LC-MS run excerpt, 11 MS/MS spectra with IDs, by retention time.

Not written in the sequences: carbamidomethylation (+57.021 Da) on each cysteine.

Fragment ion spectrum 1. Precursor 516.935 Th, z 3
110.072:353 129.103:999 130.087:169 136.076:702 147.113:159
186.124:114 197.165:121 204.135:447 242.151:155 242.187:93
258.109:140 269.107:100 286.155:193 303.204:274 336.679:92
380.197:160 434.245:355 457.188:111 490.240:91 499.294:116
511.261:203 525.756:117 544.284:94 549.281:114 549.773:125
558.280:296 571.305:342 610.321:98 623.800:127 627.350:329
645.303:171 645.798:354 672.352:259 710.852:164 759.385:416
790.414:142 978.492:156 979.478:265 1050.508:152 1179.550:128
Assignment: KLQEAGYSTHMVGK - 0.99
Theoretical neutral mass: 1547.7766 Da
Residues the ladder does not order: none
Annotation:
129.103,y1-H2O
136.076,immonium Y
204.135,y2
759.385,y7
434.245,y4
645.798,y12-NH3++
110.072,immonium H
571.305,y5
627.350,b6
558.280,b10++
303.204,y3
979.478,y9
672.352,y6
511.261,p-NH3+++
286.155,y5++
645.303,y12-H2O++
130.087,y1-NH3
710.852,y13++
380.197,y7++
147.113,y1
978.492,b9
242.151,int(LQ)
1050.508,y10
790.414,b7
258.109,int(QE)
1179.550,y11
623.800,b11++
525.756,y10++
499.294,b4
186.124,y2-H2O
457.188,int(STHM)
269.107,int(HM)
610.321,b6-NH3
242.187,b2
336.679,y6++
490.240,y9++

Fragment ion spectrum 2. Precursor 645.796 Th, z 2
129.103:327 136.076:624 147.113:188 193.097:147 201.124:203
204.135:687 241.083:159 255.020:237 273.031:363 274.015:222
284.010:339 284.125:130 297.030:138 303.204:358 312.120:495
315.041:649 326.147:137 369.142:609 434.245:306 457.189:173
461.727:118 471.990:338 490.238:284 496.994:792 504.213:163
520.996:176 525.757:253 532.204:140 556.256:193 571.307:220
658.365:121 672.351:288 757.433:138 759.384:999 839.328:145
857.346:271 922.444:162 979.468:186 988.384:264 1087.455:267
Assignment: [Gln->pyro-Glu]-QEAGYSTHMVGK - 0.99
Theoretical neutral mass: 1289.5710 Da
Residues the ladder does not order: Q1-E2
Annotation:
759.384,y7
204.135,y2
136.076,immonium Y
369.142,b4
312.120,b3
303.204,y3
129.103,y1-H2O
434.245,y4
672.351,y6
490.238,y9++
857.346,b8
1087.455,b10
988.384,b9
525.757,y10++
571.307,y5
147.113,y1
979.468,y9
457.189,int(STHM)
504.213,a5
922.444,y8
241.083,b2
839.328,b8-H2O
532.204,b5
326.147,int(STH)
284.125,a3
461.727,y8++

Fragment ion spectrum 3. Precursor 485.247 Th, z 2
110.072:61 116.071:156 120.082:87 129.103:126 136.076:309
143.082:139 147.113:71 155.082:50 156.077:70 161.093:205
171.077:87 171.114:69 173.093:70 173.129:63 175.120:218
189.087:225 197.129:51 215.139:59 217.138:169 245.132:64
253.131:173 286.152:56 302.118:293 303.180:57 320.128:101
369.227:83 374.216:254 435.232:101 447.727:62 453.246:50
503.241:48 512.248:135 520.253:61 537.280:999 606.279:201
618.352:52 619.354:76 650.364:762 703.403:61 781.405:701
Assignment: STMLYAQR - 0.99
Theoretical neutral mass: 968.4750 Da
Residues the ladder does not order: S1-T2
Annotation:
537.280,y4
650.364,y5
781.405,y6
136.076,immonium Y
302.118,b3-H2O
374.216,y3
189.087,b2
175.120,y1
161.093,a2
217.138,int(ML-CO)
320.128,b3
171.077,b2-H2O
245.132,int(ML)
520.253,y4-NH3
303.180,y2
286.152,y2-NH3

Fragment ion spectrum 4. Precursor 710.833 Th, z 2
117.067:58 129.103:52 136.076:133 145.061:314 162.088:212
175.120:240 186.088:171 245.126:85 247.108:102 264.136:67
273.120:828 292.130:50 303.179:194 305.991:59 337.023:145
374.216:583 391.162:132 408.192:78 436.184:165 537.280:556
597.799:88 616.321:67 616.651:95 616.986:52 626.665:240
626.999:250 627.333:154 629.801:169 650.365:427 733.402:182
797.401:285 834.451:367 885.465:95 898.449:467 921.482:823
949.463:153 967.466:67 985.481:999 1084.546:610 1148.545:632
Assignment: SGQYSTM[Oxidation]LYAQR - 0.99
Theoretical neutral mass: 1419.6453 Da
Residues the ladder does not order: S1-G2
Annotation:
985.481,y8
273.120,b3
921.482,y8-CH4SO
1148.545,y9
1084.546,y9-CH4SO
374.216,y3
537.280,y4
898.449,y7
650.365,y5
834.451,y7-CH4SO
145.061,b2
797.401,y6
175.120,y1
303.179,y2
733.402,y6-CH4SO
186.088,int(GQ)
629.801,y10-H2O++
436.184,b4
136.076,immonium Y
245.126,a3
408.192,a4
264.136,int(QY-CO)
967.466,y8-H2O
117.067,a2
292.130,int(QY)

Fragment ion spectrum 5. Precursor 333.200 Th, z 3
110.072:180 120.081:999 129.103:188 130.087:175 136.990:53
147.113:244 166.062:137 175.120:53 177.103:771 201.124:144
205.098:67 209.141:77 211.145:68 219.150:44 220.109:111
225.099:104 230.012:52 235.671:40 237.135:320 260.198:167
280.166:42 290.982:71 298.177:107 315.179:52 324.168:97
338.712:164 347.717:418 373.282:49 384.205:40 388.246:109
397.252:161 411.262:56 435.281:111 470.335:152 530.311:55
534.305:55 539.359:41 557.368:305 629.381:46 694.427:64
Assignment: GFVHSPLLK - 0.99
Theoretical neutral mass: 996.5757 Da
Residues the ladder does not order: G1-F2
Annotation:
120.081,immonium F
177.103,a2
347.717,y6++
237.135,int(VH)
557.368,y5
147.113,y1
129.103,y1-H2O
110.072,immonium H
130.087,y1-NH3
260.198,y2
338.712,y6-H2O++
397.252,y7++
470.335,y4
388.246,y7-H2O++
298.177,int(SPL)
225.099,int(HS)
324.168,int(VHS)
209.141,int(VH-CO)
211.145,int(PL)
205.098,b2
694.427,y6
411.262,int(SPLL)
373.282,y3
280.166,int(SPL-H2O)
539.359,y5-H2O
384.205,int(FVH)
235.671,y4++

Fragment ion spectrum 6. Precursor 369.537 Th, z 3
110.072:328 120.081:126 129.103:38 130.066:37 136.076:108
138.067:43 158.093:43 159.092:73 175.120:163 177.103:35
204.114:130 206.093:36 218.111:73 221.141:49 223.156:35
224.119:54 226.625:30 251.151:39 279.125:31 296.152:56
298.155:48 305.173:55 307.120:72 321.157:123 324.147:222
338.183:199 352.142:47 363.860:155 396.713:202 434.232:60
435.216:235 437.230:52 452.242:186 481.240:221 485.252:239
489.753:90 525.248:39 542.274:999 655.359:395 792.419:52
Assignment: KWHLGFYR - 0.99
Theoretical neutral mass: 1105.5821 Da
Residues the ladder does not order: none
Annotation:
542.274,y4
655.359,y5
110.072,immonium H
485.252,y3
435.216,b3-NH3
324.147,int(WH)
481.240,y7-NH3++
396.713,y6++
338.183,y2
452.242,b3
175.120,y1
363.860,p-NH3+++
120.081,immonium F
321.157,y2-NH3
136.076,immonium Y
489.753,y7++
218.111,b3-NH3++
159.092,immonium W
434.232,b3-H2O
296.152,int(WH-CO)
792.419,y6
437.230,int(WHL)
298.155,b2-NH3
158.093,b2++
525.248,y4-NH3
251.151,int(HL)
223.156,int(HL-CO)
226.625,b3++

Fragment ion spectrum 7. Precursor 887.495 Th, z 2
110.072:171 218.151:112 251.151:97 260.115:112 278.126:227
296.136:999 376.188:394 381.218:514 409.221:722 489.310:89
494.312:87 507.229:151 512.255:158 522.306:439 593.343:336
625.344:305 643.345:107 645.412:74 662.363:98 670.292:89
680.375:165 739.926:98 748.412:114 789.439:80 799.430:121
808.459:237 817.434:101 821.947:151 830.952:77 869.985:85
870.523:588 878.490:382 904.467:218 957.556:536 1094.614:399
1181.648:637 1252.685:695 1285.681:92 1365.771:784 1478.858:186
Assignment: ASHILASHSPQRPLFL - 0.99
Theoretical neutral mass: 1772.9686 Da
Residues the ladder does not order: A1-S2, P10-Q11, P13-L14
Annotation:
296.136,b3
1365.771,y12
409.221,b4
1252.685,y11
1181.648,y10
870.523,y7
957.556,y8
522.306,b5
1094.614,y9
878.490,p-H2O++
593.343,b6
808.459,y14++
278.126,b3-H2O
904.467,b9
1478.858,y13
110.072,immonium H
680.375,b7
821.947,b15++
799.430,b8-H2O
748.412,b14++
643.345,b12++
817.434,b8
662.363,b7-H2O
739.926,y13++
251.151,int(HI)
1285.681,b12
489.310,y4
494.312,a5
789.439,a8
645.412,y5

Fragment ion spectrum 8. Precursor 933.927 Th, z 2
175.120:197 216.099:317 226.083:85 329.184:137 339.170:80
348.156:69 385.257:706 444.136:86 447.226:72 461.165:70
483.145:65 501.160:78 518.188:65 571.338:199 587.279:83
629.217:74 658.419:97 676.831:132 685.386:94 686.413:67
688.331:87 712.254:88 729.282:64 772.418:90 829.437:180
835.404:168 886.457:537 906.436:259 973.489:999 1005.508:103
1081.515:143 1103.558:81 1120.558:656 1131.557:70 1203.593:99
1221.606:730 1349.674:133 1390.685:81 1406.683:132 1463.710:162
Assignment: SSDNGGQTFSGGSNWPLR - 0.99
Theoretical neutral mass: 1865.8293 Da
Residues the ladder does not order: S1-N4, P16-L17
Annotation:
973.489,y9
1221.606,y11
385.257,y3
1120.558,y10
886.457,y8
571.338,y4
175.120,y1
829.437,y7
1463.710,y14
1349.674,y12
1406.683,y13
1203.593,y11-H2O
685.386,y5
772.418,y6
444.136,b5-NH3
501.160,b6-NH3
629.217,b7-NH3
461.165,b5
518.188,b6
729.282,b8-H2O

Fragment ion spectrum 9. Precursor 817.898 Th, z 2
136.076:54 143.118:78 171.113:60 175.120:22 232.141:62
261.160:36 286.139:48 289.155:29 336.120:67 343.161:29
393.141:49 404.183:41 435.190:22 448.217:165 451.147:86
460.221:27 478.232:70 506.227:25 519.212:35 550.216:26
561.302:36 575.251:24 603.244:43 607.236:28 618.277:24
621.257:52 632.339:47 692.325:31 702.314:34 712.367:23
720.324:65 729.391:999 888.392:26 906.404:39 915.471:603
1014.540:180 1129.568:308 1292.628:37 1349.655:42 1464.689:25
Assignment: GLDGYDVWPAISEGR - 0.99
Theoretical neutral mass: 1633.7736 Da
Residues the ladder does not order: G1-L2, S12-E13
Annotation:
729.391,y7
915.471,y8
1129.568,y10
1014.540,y9
448.217,y4
451.147,int(DGYD)
143.118,a2
478.232,a5
336.120,int(DGY)
720.324,b7
232.141,y2
171.113,b2
136.076,immonium Y
621.257,b6
286.139,b3
632.339,y6
603.244,b6-H2O
1349.655,y12
906.404,b8
1292.628,y11
561.302,y5
702.314,b7-H2O
692.325,a7
343.161,b4
888.392,b8-H2O
506.227,b5
1464.689,y13
712.367,y7-NH3
175.120,y1
435.190,int(GYDV)

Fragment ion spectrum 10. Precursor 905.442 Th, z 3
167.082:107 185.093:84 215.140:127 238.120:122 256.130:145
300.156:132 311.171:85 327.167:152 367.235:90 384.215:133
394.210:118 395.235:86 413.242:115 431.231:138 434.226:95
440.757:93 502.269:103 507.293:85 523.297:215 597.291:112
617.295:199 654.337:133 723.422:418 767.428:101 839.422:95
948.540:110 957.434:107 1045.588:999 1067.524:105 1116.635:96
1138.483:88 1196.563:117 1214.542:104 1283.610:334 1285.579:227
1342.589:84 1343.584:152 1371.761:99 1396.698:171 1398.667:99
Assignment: PSFVADGPGEAGEQ[Deamidated]PSAAPPQPPHIIF - 0.85 / PSFVADGPGEAGEQPSAAPPQPPHIIF as its M+1 isotope - 0.05
Either deamidation, or the instrument picked a heavier isotope.
Theoretical neutral mass: 2713.3024 Da
Residues the ladder does not order: P1-S2, F3-V4, G7-E10, A11-E13, P15-A17, P20-Q21, P22-F27
Annotation under the best match:
1045.588,y9
723.422,y6
523.297,y9++
617.295,b6
1343.584,b14
327.167,int(PSAA)
256.130,int(PSA)
431.231,b4
654.337,int(PPQPPH)
238.120,int(PSA-H2O)
394.210,int(APPQ)
948.540,y8
957.434,b10
167.082,b2-H2O
1214.542,b13
502.269,b5
1371.761,y13
1116.635,y10
185.093,b2

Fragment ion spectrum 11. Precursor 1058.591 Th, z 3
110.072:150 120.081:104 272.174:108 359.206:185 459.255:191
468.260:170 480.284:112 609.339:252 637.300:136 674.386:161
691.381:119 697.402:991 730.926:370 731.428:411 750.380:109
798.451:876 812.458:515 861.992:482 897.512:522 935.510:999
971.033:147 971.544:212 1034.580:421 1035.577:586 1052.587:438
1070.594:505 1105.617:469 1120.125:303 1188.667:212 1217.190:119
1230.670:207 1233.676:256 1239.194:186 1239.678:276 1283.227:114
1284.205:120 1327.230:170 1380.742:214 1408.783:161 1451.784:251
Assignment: ILASHSPQRPLFLYVAFQAVHTPLQSPR - 0.99
Theoretical neutral mass: 3172.7298 Da
Residues the ladder does not order: I1-S6, P7-F12, P23-Q25, P27-R28
Annotation:
935.510,y8
697.402,y6
798.451,y7
1035.577,y18-NH3++
897.512,b16++
812.458,b14++
1070.594,b19++
861.992,b15++
1105.617,y10
1052.587,p-H2O+++
1034.580,y9
731.428,b13++ iso1
730.926,b13++
1120.125,b20++
1233.676,y11
609.339,b6
1451.784,y13
1380.742,y12
1188.667,b21++
1230.670,b22-NH3++
459.255,y8-H2O++
1239.194,b22++
359.206,y3
468.260,y8++
674.386,b12++
110.072,immonium H
272.174,y2
120.081,immonium F

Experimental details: The sample was sourced from Homo sapiens. Tandem mass spectra were obtained by HCD.